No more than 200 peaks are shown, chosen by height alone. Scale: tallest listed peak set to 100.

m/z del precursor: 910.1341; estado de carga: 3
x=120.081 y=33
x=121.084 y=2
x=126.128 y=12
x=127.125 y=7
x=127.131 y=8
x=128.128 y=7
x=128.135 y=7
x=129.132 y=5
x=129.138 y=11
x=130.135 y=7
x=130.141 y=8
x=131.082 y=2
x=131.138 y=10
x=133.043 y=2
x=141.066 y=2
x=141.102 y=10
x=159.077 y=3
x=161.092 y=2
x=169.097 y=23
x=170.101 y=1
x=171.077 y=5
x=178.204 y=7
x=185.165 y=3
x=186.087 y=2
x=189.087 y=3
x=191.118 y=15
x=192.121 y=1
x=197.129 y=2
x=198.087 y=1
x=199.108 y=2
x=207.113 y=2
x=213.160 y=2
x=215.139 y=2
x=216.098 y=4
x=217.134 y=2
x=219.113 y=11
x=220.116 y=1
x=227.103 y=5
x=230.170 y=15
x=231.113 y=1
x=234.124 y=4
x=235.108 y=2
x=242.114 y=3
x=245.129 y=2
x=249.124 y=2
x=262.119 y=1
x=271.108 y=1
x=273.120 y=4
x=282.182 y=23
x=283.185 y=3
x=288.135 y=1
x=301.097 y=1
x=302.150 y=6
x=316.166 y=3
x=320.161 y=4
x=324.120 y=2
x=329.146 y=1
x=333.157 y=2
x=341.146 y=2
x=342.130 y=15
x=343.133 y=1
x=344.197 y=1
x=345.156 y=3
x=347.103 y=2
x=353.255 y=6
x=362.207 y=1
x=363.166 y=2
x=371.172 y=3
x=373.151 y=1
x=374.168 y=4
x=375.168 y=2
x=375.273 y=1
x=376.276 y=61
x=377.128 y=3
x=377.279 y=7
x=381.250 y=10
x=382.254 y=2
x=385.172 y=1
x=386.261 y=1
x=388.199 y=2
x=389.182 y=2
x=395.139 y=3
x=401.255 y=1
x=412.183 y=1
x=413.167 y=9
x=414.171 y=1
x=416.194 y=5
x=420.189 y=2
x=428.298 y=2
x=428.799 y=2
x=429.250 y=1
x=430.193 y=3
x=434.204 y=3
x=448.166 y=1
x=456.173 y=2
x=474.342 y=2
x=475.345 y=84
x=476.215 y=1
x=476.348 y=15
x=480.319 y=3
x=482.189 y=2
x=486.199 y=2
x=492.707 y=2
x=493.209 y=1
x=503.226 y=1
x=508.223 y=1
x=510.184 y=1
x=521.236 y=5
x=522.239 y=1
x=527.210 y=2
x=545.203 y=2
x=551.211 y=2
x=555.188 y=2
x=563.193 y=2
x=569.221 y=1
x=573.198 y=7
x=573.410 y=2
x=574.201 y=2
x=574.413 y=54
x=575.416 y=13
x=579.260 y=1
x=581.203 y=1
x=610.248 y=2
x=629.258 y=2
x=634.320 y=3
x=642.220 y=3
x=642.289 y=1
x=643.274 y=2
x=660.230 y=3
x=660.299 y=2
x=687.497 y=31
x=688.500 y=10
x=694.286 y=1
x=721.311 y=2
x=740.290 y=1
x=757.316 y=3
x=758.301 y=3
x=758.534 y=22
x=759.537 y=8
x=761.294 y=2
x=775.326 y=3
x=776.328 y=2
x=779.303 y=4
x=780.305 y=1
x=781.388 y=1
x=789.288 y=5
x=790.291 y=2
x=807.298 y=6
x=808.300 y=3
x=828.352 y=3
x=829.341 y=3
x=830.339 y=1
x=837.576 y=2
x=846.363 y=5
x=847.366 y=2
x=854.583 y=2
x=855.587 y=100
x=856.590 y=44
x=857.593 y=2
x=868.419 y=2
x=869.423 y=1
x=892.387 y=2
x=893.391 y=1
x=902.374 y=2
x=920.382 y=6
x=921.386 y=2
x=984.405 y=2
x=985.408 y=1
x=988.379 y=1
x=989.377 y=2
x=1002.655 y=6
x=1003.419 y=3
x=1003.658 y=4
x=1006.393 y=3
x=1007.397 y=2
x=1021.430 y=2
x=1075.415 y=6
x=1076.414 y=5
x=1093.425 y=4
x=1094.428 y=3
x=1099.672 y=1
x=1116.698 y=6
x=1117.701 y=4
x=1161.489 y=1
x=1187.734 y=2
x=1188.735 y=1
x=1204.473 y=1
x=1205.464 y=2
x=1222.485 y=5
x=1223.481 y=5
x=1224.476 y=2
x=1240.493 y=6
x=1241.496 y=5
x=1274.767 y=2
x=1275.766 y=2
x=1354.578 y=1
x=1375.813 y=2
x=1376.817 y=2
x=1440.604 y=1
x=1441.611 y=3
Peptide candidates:
* AFTNPEDAC[Carbamidomethyl]SFITSANFPALVVK[TMT6plex] - confident, 99%
PTMs: carbamidomethylation on C9 and a TMT 6/10/11-plex tag on K23 | Molecular formula: C121[13C]4H191N28[15N]O37S | Theoretical neutral mass: 2727.3781 Da | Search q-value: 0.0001 | Source protein: Trifunctional purine biosynthetic protein adenosine-3 (Gart, Q64737) | Position in protein: 126-148 | Species: Mus musculus
Peak annotations: y1 (376.276), y2 (475.345), y3 (574.413), y4 (687.497), y5 (758.534), y6 (855.587), y6++ (428.298), y7 (1002.655), y8 (1116.698), y9 (1187.734), y10 (1274.767), y11 (1375.813), b2 (219.113), b3 (320.161), b4 (434.204), b6 (660.299), b7 (775.326), b8 (846.363), b9 (1006.393), b10 (1093.425), b11 (1240.493), y8-NH3 (1099.672), b3-H2O (302.150), b4-H2O (416.194), b6-H2O (642.289), b6-NH3 (643.274), b7-H2O (757.316), b7-NH3 (758.301), b8-H2O (828.352), b8-NH3 (829.341), b9-H2O (988.379), b10-H2O (1075.415), b11-H2O (1222.485), a2 (191.118), int SA-CO (131.082), int SA-H2O (141.066), int PA-CO (141.102), int SA (159.077), int TS-CO (161.092), int PA (169.097), int TS-H2O (171.077), int LV-CO (185.165), int AN (186.087), int TS (189.087), int IT-H2O (197.129), int TN-H2O (198.087), int PE-CO (199.108), int SF-CO (207.113), int LV (213.160), int IT (215.139), int TN (216.098), int FP-CO (217.134), int PE (227.103), int FT-H2O (231.113), int NF-CO (234.124), int SF (235.108), int FP (245.129), int FT (249.124), int NF (262.119), int SAN (273.120), int PAL (282.182), int FPA (316.166), int PED-H2O (324.120), int ANF (333.157), int NPE (341.146), int PED (342.130), int FIT-H2O (344.197), int FTN-H2O (345.156), int DAC[Carbamidomethyl] (347.103), int FIT (362.207), int FTN (363.166), int TSAN (374.168), int C[Carbamidomethyl]SF-H2O (377.128), int PALV (381.250), int C[Carbamidomethyl]SF (395.139), int PEDA (413.167), int SANF (420.189), int FPAL (429.250), int NPED (456.173), int PALVV (480.319), int C[Carbamidomethyl]SFI (508.223), int PEDAC[Carbamidomethyl] (573.198), int PEDAC[Carbamidomethyl]S (660.230), imm(F) (120.081), imm(C(cam)) (133.043), intact tag (230.170), reporter ion (126.128), reporter ion (127.125), reporter ion (127.131), reporter ion (128.128), reporter ion (128.135), reporter ion (129.132), reporter ion (129.138), reporter ion (130.135), reporter ion (130.141), reporter ion (131.138), imm(F) isotope (121.084), int PA isotope (170.101), a2 isotope (192.121), b2 isotope (220.116), int PAL isotope (283.185), int PED isotope (343.133), int TSAN isotope (375.168), y1 isotope (377.279), int PALV isotope (382.254), int PEDA isotope (414.171), y6++ isotope (428.799), y2 isotope (476.348), int PEDAC[Carbamidomethyl] isotope (574.201), y3 isotope (575.416), y4 isotope (688.500), y5 isotope (759.537), b7 isotope (776.328), b8-NH3 isotope (830.339), b8 isotope (847.366), y6 isotope (856.590), y6 2nd isotope (857.593), y7 isotope (1003.658), b9 isotope (1007.397), b10-H2O isotope (1076.414), b10 isotope (1094.428), y8 isotope (1117.701), y9 isotope (1188.735), b11-H2O isotope (1223.481), b11-H2O 2nd isotope (1224.476), b11 isotope (1241.496), y10 isotope (1275.766), y11 isotope (1376.817)

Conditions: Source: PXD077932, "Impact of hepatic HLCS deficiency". The specimen is from Mus musculus. The protease used was trypsin. The instrument in this experiment was Orbitrap Fusion Lumos; ions were fragmented by HCD.